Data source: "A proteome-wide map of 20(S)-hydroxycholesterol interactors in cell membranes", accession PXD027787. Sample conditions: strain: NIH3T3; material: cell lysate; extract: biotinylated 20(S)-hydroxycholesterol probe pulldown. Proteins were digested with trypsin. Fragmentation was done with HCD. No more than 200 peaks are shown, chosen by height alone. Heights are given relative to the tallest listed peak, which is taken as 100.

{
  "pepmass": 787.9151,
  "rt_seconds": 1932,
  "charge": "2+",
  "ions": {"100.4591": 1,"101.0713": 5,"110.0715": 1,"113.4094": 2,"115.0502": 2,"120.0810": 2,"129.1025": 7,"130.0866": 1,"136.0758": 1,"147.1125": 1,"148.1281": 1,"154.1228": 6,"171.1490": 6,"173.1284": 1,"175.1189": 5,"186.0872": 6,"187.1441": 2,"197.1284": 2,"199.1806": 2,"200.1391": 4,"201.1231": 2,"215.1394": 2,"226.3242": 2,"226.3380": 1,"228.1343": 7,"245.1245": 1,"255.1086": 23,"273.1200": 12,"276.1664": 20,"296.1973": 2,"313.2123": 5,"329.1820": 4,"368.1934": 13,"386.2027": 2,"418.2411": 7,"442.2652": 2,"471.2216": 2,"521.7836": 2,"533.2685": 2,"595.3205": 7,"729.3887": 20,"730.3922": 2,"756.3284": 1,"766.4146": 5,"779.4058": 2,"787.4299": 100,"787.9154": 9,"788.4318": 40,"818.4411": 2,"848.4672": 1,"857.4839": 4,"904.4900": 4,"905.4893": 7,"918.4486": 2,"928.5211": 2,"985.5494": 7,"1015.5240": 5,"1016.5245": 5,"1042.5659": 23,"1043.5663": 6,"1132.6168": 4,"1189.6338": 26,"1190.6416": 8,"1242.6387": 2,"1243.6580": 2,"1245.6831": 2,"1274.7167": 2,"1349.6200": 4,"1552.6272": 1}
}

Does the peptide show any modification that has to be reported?
Yes, the peptide bears carbamylation on the N-terminus.

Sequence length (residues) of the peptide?
16 amino acid residues.

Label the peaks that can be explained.
175.1189 -> y1 +R | 418.2411 -> y4 +TAA | 729.3887 -> y7 +PVD | 857.4839 -> y8 +K | 928.5211 -> y9 +A | 985.5494 -> y10 +G | 1189.6338 -> y12 +FG | 595.3205 -> y12 2+ | 115.0502 -> b1 +(carb)-A | 186.0872 -> b2 +A | 273.1200 -> b3 +S | 386.2027 -> b4 +I | 533.2685 -> b5 +F | 1042.5659 -> b11 | 521.7836 -> b11 2+ | 255.1086 -> b3-H2O | 368.1934 -> b4-H2O | 245.1245 -> a3 | 779.4058 -> precursor-NH3 2+ | 787.9154 -> precursor 2+ | 173.1284 -> int(SI-CO) | 197.1284 -> int(PV) | 200.1391 -> int(AK) | 201.1231 -> int(SI) | 120.0810 -> immonium F | 730.3922 -> y7 M+1 | 1043.5663 -> b11 M+1 | 1190.6416 -> y12 M+1

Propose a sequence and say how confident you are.
(carb)-AASIFGGAKPVDTAAR
Chance of being right: 85%
Next best: none